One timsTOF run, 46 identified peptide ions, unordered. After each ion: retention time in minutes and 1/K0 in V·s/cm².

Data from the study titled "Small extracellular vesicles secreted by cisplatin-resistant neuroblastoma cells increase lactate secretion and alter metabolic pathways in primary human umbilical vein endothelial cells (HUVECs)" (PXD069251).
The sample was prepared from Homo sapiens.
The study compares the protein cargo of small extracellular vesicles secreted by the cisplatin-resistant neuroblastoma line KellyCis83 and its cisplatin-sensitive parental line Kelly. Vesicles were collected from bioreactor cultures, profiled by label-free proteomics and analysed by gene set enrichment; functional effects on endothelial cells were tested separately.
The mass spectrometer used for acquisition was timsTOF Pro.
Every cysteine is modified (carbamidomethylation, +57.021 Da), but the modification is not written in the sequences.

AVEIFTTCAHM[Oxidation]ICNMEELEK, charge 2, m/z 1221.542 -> 1/K0 1.323, RT 37.4 min
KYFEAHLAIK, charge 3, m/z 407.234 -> 1/K0 0.731, RT 19.4 min
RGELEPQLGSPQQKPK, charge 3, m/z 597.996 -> 1/K0 0.903, RT 13.1 min
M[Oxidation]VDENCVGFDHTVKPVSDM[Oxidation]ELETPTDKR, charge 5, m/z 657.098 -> 1/K0 0.927, RT 24.8 min
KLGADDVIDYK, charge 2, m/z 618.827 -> 1/K0 0.932, RT 21.2 min
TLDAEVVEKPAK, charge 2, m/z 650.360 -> 1/K0 1.003, RT 16.0 min
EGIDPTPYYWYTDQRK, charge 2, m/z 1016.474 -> 1/K0 1.155, RT 33.8 min
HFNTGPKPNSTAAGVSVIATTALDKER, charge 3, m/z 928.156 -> 1/K0 1.177, RT 27.7 min
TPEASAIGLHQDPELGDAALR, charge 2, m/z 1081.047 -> 1/K0 1.289, RT 31.1 min
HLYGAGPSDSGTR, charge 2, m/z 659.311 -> 1/K0 0.939, RT 10.1 min
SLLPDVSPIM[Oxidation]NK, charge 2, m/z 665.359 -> 1/K0 0.972, RT 31.6 min
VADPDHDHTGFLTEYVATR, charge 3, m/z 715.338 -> 1/K0 0.887, RT 28.9 min
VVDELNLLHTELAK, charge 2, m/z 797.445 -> 1/K0 1.110, RT 37.4 min
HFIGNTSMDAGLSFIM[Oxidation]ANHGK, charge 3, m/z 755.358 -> 1/K0 1.015, RT 34.5 min
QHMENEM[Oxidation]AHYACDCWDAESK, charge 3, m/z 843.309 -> 1/K0 0.924, RT 15.2 min
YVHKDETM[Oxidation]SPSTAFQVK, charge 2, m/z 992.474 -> 1/K0 1.145, RT 15.1 min
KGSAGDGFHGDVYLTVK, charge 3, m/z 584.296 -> 1/K0 0.866, RT 22.1 min
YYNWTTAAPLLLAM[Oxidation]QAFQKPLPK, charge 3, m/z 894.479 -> 1/K0 1.170, RT 54.1 min
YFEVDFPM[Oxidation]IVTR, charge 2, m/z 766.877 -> 1/K0 1.037, RT 46.6 min
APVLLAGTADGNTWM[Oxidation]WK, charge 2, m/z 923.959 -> 1/K0 1.239, RT 42.2 min
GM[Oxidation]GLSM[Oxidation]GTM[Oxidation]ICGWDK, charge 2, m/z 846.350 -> 1/K0 1.069, RT 26.2 min
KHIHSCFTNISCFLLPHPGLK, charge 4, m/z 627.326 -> 1/K0 0.908, RT 33.8 min
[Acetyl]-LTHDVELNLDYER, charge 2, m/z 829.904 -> 1/K0 1.084, RT 34.8 min
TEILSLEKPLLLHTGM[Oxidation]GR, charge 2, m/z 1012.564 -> 1/K0 1.218, RT 34.8 min
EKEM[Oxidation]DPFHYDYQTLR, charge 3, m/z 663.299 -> 1/K0 0.887, RT 26.2 min
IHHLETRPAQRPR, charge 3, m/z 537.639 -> 1/K0 0.827, RT 8.7 min
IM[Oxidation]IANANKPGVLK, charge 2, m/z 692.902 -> 1/K0 1.021, RT 18.7 min
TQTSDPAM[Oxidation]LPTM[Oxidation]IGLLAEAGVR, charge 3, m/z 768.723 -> 1/K0 1.006, RT 47.2 min
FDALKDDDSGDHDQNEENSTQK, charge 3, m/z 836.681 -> 1/K0 0.936, RT 12.3 min
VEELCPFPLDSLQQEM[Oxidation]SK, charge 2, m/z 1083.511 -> 1/K0 1.197, RT 43.3 min
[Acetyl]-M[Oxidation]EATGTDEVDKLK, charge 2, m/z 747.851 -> 1/K0 1.063, RT 21.1 min
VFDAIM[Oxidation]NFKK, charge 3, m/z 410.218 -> 1/K0 0.748, RT 24.1 min
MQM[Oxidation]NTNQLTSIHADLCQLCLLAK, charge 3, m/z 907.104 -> 1/K0 1.025, RT 45.3 min
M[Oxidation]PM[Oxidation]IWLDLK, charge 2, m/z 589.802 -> 1/K0 0.898, RT 39.4 min
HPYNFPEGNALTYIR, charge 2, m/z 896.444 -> 1/K0 1.111, RT 34.2 min
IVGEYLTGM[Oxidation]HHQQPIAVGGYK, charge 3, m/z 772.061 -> 1/K0 0.956, RT 25.1 min
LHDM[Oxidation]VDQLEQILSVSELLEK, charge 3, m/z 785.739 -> 1/K0 0.926, RT 55.0 min
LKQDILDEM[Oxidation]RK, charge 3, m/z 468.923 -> 1/K0 0.761, RT 12.5 min
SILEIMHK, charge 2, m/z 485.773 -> 1/K0 0.831, RT 24.9 min
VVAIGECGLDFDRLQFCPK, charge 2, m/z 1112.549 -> 1/K0 1.325, RT 42.7 min
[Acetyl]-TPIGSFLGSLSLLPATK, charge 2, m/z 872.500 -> 1/K0 1.150, RT 54.9 min
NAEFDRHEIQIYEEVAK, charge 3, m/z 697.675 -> 1/K0 0.889, RT 29.6 min
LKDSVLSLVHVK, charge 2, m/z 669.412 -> 1/K0 1.004, RT 27.9 min
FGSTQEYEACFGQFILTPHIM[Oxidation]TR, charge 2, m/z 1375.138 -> 1/K0 1.365, RT 46.5 min
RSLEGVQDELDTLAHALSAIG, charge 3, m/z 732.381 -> 1/K0 0.907, RT 58.5 min
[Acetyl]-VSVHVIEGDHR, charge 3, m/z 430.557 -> 1/K0 0.748, RT 16.5 min